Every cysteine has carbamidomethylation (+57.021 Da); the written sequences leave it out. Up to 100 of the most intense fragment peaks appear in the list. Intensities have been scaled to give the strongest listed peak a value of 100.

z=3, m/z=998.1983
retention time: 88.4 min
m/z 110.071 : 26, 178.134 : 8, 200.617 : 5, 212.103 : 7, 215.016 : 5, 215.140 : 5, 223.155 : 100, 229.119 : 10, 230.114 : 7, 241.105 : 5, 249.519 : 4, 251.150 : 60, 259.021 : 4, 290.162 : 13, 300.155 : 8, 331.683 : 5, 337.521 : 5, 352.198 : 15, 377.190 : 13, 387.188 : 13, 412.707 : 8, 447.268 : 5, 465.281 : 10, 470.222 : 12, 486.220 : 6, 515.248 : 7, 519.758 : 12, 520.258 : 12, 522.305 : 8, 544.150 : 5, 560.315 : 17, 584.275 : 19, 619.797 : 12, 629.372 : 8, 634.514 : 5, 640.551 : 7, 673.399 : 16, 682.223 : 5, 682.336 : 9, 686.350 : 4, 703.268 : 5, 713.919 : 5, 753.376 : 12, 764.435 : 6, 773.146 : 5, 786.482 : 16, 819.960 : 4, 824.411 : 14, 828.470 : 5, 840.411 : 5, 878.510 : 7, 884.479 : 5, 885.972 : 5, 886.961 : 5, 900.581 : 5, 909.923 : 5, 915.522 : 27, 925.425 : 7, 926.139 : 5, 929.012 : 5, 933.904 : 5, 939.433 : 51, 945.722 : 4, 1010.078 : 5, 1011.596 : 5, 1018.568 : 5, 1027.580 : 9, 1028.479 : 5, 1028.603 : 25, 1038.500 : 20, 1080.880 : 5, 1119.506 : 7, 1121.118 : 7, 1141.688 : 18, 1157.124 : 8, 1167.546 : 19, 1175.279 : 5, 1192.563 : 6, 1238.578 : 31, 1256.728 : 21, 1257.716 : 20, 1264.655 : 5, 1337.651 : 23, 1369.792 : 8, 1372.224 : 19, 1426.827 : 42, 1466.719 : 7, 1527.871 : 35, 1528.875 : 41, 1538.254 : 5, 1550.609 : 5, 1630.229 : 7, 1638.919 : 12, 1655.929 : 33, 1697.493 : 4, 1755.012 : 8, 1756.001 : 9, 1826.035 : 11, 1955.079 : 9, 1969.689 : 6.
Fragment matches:
y4 560.315
y5 673.399
y6 786.482
y7 915.522
y8 1028.603
y9 1141.688
y10 1256.728
y11 1369.792
y12 1426.827
y12 2+ 713.919
y13 1527.871
y13 2+ 764.435
y14 1655.929
y14 2+ 828.470
y15 1755.012
y16 1826.035
y17 1955.079
y18 2+ 1027.580
y23 2+ 1264.655
b2 251.150
b3 352.198
b4 465.281
b5 522.305
b6 682.336
b7 753.376
b7 2+ 377.190
b8 824.411
b8 2+ 412.707
b9 939.433
b9 2+ 470.222
b10 1038.500
b10 2+ 519.758
b11 1167.546
b11 2+ 584.275
b12 1238.578
b12 2+ 619.797
b13 1337.651
y3-NH3 387.188
y8-NH3 1011.596
y14-NH3 1638.919
y14-NH3 2+ 819.960
y18-H2O 2+ 1018.568
b4-H2O 447.268
a2 223.155
int. QT-H2O 212.103
int. IT 215.140
int. VE 229.119
int. QT 230.114
int. VEA 300.155
immonium H 110.071
b10 2+ isotope 520.258
y13 isotope 1528.875
y15 isotope 1756.001
Peptide matches:
#1 HITLGCAADVEAVQTGLDLLEILRQEK (0.99)
Modifications: only the fixed ones
Molecular formula: C129H218N36O43S
Mass error: +1.1 ppm
Share of listed intensity explained: 76%
Backbone bonds with an ion: 22 of 26
Protein: 2',3'-cyclic-nucleotide 3'-phosphodiesterase (CNP, P09543)
Protein positions: 330-356
Neutral mass: 2991.573 Da

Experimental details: The sample was prepared from Homo sapiens. Experimental condition: clinical group: histologically normal; time: adult; material: frontal cortex; extract: basic reversed-phase peptide fractionation; method: basic reversed-phase fractionation, LTQ Orbitrap Elite; fraction: 11. MS2 fragmentation method: HCD.